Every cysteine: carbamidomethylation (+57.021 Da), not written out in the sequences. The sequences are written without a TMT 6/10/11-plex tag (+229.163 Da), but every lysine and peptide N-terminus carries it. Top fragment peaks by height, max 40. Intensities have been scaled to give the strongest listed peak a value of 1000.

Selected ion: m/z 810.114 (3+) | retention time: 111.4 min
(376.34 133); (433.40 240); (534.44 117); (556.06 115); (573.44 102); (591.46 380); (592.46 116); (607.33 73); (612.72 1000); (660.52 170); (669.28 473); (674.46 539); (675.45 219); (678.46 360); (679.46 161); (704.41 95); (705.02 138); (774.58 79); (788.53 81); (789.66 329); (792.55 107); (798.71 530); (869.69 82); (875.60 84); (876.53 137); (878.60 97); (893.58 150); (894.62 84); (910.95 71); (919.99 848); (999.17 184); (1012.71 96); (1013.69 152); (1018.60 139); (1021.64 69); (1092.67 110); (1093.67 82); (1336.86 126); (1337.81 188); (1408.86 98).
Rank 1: MLAEPPQNLIAQSQSGTGK - almost certain, 99%
Modifications: only the fixed ones | Chemical formula: C99[13C]8H180N26[15N]2O33S | Cleavages seen: 11 of 18 | Neutral mass: 2427.320 Da | Termini: one end was not made by the enzyme | Order not fixed by the main ion series: M1-E4, P5-N8, S13-Q14
Explained peaks:
* 376.34 = y1
* 433.40 = y2
* 534.44 = y3
* 556.06 = b8^2+
* 573.44 = y4-H2O
* 591.46 = y4
* 592.46 = y4 isotope
* 612.72 = b9^2+
* 669.28 = b10^2+
* 674.46 = b4
* 675.45 = b4 isotope
* 678.46 = y5
* 679.46 = y5 isotope
* 704.41 = b11^2+
* 788.53 = y6-H2O
* 875.60 = y7-H2O
* 893.58 = y7
* 894.62 = y7 isotope
* 1021.64 = y8
* 1092.67 = y9
* 1336.86 = b10

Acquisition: Sample species: Homo sapiens. The sample was digested using trypsin. Instrument: Orbitrap Fusion Lumos (fragmentation by CID). Fragment masses are of low resolution, good to about 0.5 m/z.